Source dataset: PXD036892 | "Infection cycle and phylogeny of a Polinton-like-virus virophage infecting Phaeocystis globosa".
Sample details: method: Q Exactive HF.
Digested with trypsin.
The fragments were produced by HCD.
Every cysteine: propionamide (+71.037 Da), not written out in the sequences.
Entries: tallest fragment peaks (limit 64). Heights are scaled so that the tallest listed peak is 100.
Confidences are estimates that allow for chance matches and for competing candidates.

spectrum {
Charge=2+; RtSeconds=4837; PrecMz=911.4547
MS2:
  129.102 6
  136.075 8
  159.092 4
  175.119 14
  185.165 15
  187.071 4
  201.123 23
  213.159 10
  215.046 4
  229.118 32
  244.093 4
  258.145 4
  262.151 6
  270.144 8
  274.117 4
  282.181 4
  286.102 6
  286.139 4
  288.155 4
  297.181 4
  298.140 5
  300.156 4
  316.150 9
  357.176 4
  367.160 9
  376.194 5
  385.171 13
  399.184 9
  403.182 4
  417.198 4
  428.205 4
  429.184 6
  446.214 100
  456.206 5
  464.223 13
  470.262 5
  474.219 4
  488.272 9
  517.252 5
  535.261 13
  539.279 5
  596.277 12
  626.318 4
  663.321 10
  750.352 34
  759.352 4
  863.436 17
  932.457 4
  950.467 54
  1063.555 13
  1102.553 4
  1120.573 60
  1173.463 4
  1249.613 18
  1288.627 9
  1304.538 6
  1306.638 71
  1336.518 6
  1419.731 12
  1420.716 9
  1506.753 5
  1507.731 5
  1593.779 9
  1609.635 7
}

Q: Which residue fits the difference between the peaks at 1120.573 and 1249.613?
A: The spacing comes out at 129.040. That corresponds to glutamate (E), residue mass 129.043.

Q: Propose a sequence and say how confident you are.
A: VESSLGEGLSLSQAW[+15.9949]SR
How sure: probable

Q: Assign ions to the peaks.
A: y1 (175.119), y2 (262.151), y3 (464.223), y4 (535.261), y5 (663.321), y6 (750.352), y7 (863.436), y8 (950.467), y9 (1063.555), y10 (1120.573), y11 (1249.613), y12 (1306.638), y13 (1419.731), y14 (1506.753), y15 (1593.779), b2 (229.118), b3 (316.150), b4 (403.182), b8 (759.352), y3-H2O (446.214), y4-H2O (517.252), y8-H2O (932.457), y10-H2O (1102.553), y12-H2O (1288.627), b3-H2O (298.140), b4-H2O (385.171), a2 (201.123), a3 (288.155), internal-GE (187.071), internal-GEG (244.093), internal-SLG (258.145), internal-AW[+15.9949] (274.117), internal-LGE (300.156), internal-LGEG (357.176), internal-ESSL (417.198), immonium W (159.092)

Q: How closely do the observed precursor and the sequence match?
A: The calculated m/z equals 911.4525; accordingly, the error equals +2.4 ppm.

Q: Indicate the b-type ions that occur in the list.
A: b2, b3, b4 and b8.

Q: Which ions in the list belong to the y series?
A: y1, y2, y3, y4, y5, y6, y7, y8, y9, y10, y11, y12, y13, y14 and y15.

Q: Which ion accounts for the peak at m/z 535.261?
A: The peak at m/z 535.261 is y4: the last 4 residues (AWSR), charge 1+.